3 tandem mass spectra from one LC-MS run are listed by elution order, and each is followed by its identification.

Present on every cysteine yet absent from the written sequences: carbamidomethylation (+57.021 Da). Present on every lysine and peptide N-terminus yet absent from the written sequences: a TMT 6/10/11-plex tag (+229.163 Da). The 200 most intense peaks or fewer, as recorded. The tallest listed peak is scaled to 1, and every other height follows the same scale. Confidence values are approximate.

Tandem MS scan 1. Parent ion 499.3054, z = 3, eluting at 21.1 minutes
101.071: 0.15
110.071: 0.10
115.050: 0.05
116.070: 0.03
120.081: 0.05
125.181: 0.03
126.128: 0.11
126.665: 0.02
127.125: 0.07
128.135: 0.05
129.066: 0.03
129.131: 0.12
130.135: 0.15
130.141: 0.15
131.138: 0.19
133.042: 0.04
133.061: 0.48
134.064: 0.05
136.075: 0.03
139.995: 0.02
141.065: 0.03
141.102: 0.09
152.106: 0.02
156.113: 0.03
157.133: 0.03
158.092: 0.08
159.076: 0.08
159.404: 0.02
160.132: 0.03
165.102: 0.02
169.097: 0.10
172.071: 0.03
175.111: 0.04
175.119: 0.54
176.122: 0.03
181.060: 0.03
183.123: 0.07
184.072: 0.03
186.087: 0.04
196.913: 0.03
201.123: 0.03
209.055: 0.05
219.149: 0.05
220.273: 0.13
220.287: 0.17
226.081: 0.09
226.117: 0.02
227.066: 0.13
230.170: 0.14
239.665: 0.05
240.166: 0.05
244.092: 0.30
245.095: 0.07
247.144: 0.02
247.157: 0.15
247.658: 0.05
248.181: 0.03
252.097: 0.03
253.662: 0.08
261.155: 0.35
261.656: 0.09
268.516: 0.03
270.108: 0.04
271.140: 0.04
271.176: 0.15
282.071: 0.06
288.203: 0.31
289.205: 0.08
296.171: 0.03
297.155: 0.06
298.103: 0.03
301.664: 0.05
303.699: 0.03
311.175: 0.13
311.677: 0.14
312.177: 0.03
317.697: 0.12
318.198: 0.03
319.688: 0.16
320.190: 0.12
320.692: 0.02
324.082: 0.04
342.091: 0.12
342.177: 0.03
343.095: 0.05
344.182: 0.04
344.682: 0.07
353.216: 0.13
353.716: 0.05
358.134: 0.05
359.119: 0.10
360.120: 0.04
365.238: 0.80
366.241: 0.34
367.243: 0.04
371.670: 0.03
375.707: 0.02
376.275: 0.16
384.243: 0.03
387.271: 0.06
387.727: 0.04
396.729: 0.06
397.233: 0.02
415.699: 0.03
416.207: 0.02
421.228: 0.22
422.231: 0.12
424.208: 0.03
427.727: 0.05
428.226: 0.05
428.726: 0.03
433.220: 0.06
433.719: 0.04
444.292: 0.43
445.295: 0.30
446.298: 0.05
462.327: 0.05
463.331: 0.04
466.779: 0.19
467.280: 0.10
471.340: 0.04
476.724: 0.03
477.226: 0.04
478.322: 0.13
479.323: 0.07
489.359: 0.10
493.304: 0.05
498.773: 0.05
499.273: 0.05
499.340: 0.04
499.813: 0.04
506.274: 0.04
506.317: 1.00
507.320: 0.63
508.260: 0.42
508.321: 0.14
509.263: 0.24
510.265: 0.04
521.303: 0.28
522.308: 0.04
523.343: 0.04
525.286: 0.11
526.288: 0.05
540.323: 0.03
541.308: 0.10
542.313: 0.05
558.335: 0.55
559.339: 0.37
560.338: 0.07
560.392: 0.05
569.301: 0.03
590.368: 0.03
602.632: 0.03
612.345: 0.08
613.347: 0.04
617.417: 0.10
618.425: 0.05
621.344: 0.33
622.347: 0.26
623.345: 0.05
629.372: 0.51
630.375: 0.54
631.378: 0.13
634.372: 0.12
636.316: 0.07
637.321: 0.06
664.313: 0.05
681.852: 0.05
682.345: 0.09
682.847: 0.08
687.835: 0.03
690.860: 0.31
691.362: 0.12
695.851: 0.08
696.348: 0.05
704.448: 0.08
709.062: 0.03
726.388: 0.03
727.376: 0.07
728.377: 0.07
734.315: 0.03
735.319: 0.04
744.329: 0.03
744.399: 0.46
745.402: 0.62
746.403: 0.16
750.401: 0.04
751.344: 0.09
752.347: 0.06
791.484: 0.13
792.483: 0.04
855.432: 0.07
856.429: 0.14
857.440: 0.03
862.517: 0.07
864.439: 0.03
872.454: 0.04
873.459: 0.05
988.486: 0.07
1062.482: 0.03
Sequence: GPHIASSGALK [highly likely, 90%]
Monoisotopic mass: 1494.8924 Da
Ions assigned: y1 +K = 376.275; y2 +L = 489.359; y3 +A = 560.392; y4 +G = 617.417; y5 +S = 704.448; y6 +S = 791.484; y7 +A = 862.517; b2 +GP = 384.243; b3 +H = 521.303; b3^2 = 261.155; b4^2 +I = 317.697; b5^2 +A = 353.216; b6^2 +S = 396.729; b6-18^2 = 387.727; prec-18^3 = 493.304; immonium H = 110.071; intact tag = 230.170; tag reporter = 126.128; tag reporter = 127.125; tag reporter = 128.135; tag reporter = 129.131; tag reporter = 130.135; tag reporter = 130.141; tag reporter = 131.138; b3^2+i = 261.656; b4^2+i = 318.198; b5^2+i = 353.716; b6^2+i = 397.233; b3+i = 522.308; y4+i = 618.425; y6+i = 792.483

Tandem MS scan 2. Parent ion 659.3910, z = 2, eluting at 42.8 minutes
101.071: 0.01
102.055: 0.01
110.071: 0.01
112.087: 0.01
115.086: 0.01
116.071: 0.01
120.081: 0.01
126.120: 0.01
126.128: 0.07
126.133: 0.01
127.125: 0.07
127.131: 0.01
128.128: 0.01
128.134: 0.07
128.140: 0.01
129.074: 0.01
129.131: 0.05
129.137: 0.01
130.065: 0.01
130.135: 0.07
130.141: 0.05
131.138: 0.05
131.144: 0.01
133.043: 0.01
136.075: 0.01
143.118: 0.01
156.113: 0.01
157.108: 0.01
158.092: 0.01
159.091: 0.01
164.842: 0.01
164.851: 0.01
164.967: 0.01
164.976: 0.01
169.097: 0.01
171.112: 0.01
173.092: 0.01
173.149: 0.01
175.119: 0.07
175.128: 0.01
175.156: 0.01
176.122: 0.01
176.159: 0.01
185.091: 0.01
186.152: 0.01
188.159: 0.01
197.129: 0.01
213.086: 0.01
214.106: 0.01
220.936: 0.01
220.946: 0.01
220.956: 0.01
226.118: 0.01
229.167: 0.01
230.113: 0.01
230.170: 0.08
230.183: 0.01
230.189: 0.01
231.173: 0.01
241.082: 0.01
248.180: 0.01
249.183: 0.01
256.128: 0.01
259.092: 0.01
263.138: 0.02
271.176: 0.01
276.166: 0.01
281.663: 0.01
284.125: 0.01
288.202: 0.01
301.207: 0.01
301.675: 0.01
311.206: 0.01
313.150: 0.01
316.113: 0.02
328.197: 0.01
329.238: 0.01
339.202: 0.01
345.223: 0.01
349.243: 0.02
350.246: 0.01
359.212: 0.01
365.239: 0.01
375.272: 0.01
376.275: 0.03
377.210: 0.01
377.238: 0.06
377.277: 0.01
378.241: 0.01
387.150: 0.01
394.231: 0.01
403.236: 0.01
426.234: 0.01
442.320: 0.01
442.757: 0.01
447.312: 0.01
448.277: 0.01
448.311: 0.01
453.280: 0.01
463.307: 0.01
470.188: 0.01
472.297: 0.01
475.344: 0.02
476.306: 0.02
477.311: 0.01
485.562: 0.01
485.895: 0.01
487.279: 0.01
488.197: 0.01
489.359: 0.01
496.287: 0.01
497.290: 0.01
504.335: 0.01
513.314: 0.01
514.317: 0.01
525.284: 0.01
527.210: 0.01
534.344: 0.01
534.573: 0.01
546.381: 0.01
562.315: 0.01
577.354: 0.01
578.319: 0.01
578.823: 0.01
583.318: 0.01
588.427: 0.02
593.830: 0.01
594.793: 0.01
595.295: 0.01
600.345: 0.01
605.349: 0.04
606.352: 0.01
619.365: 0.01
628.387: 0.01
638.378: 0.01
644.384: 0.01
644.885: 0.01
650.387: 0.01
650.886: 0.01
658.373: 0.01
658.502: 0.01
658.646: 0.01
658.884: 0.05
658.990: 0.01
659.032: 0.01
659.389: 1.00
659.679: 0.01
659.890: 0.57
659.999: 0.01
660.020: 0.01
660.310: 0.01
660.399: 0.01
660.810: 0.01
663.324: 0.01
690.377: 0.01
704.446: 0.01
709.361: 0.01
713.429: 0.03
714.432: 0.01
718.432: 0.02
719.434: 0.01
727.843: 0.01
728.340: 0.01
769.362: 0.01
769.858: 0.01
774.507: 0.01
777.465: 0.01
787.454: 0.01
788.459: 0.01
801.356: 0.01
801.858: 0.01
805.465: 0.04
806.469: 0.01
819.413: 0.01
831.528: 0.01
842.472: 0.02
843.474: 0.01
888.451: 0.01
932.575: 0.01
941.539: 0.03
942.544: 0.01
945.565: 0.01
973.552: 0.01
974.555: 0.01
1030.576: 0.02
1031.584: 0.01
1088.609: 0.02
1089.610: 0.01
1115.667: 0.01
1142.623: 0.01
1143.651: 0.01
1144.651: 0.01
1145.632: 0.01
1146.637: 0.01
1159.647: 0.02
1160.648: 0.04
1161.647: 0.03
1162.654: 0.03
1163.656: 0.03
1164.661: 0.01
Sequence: FVEISPAGLR [almost certain, 99%]
Monoisotopic mass: 1316.7655 Da
Ions assigned: y1 +R = 175.119; y2 +L = 288.202; y3 +G = 345.223; y5 +PA = 513.314; y6 +S = 600.345; y7 +I = 713.429; y8 +E = 842.472; y9 +V = 941.539; b1 +F = 377.238; b2 +V = 476.306; b3 +E = 605.349; b4 +I = 718.432; b5 +S = 805.465; b7 +PA = 973.552; b8 +G = 1030.576; b9 +L = 1143.651; y1-18 = 157.108; y1-17 = 158.092; y2-17 = 271.176; y3-17 = 328.197; y5-17 = 496.287; y6-17 = 583.318; b5-18 = 787.454; a1 = 349.243; a2 = 448.311; a3 = 577.354; a5 = 777.465; a7 = 945.565; a9 = 1115.667; prec-18^2 = 650.387; prec^2 = 659.389; int(GL-28) = 143.118; int(PA) = 169.097; int(GL) = 171.112; int(SP) = 185.091; int(PAG) = 226.118; int(SPA) = 256.128; int(SPAG) = 313.150; int(PAGL) = 339.202; immonium E = 102.055; immonium R-17 = 112.087; immonium F = 120.081; intact tag = 230.170; tag reporter = 126.120; tag reporter = 126.128; tag reporter = 126.133; tag reporter = 127.125; tag reporter = 127.131; tag reporter = 128.128; tag reporter = 128.134; tag reporter = 128.140; tag reporter = 129.131; tag reporter = 129.137; tag reporter = 130.135; tag reporter = 130.141; tag reporter = 131.138; tag reporter = 131.144; y1+i = 176.122; intact tag+i = 231.173; a1+i = 350.246; b1+i = 378.241; b2+i = 477.311; y5-17+i = 497.290; y5+i = 514.317; b3+i = 606.352; prec-18^2+i = 650.886; prec^2+i = 659.890; y7+i = 714.432; b4+i = 719.434; b5-18+i = 788.459; b5+i = 806.469; y8+i = 843.474; y9+i = 942.544; b7+i = 974.555; b8+i = 1031.584; b9+i = 1144.651

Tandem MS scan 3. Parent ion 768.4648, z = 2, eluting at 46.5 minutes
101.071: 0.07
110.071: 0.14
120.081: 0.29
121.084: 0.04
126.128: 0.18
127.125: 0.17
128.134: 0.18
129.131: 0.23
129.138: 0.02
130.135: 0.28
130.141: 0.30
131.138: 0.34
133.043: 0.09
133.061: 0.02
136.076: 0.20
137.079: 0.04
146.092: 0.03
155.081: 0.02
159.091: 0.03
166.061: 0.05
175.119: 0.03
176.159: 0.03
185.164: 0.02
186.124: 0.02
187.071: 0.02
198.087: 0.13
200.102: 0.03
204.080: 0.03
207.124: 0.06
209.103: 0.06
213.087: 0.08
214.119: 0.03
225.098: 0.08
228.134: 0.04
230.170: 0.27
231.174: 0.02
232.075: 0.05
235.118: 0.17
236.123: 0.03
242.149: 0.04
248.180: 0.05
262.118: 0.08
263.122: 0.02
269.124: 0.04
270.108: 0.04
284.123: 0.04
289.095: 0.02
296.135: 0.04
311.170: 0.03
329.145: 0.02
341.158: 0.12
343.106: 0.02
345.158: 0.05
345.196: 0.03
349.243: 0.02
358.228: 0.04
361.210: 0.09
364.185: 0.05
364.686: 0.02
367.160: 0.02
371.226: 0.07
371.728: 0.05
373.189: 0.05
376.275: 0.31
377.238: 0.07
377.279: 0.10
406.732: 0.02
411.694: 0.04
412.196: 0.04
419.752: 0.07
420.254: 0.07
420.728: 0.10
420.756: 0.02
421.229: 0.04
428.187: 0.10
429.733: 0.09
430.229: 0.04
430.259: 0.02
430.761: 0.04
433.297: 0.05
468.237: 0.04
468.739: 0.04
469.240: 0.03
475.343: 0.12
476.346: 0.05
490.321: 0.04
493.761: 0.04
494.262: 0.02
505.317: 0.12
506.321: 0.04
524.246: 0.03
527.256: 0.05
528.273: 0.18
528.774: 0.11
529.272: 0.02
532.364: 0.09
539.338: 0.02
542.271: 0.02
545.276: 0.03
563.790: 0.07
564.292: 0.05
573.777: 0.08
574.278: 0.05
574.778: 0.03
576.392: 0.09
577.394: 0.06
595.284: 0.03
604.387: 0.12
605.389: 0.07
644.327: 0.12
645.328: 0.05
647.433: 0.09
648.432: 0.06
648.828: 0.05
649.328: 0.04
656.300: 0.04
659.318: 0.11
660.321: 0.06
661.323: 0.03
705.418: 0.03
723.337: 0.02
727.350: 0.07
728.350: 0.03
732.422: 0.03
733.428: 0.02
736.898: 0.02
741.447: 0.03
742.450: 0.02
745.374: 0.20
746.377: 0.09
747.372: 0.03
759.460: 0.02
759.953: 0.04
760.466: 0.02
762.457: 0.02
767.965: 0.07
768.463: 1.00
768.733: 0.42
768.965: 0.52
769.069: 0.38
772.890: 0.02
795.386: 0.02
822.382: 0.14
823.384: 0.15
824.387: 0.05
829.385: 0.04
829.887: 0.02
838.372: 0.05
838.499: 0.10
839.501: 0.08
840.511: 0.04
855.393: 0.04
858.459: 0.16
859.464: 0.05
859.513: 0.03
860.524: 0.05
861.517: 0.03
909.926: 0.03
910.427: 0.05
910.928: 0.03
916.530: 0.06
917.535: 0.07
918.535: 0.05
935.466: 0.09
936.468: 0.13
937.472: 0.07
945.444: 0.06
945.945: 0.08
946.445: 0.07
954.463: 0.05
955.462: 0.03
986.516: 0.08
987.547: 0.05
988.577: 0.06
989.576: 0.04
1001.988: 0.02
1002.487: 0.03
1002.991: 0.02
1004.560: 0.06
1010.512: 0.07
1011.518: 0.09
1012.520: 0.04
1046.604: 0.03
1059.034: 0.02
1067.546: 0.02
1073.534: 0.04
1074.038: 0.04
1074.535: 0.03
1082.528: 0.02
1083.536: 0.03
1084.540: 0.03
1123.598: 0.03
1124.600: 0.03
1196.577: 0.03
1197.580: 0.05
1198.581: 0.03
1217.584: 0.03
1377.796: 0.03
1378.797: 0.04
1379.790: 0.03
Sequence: FLNTALDVGK [highly likely, 90%]
Monoisotopic mass: 1534.9125 Da
Ions assigned: y1 +K = 376.275; y2 +G = 433.297; y3 +V = 532.364; y8 = 1046.604; b1 +F = 377.238; b2 +L = 490.321; b4 +NT = 705.418; b7 +ALD = 1004.560; a1 = 349.243; prec-18^2 = 759.460; prec-17^2 = 759.953; prec^2 = 768.463; immonium F = 120.081; intact tag = 230.170; tag reporter = 126.128; tag reporter = 127.125; tag reporter = 128.134; tag reporter = 129.131; tag reporter = 129.138; tag reporter = 130.135; tag reporter = 130.141; tag reporter = 131.138; immonium F+i = 121.084; intact tag+i = 231.174; y1+i = 377.279; prec^2+i = 768.965

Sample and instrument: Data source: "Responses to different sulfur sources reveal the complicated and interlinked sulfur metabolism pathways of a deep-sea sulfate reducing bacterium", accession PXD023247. Taxonomy: Oceanidesulfovibrio marinus. The sample: run type: fraction series; strain: CS1; material: cells. For digestion, trypsin was used. Spectra from Q Exactive Plus, fragmentation method HCD.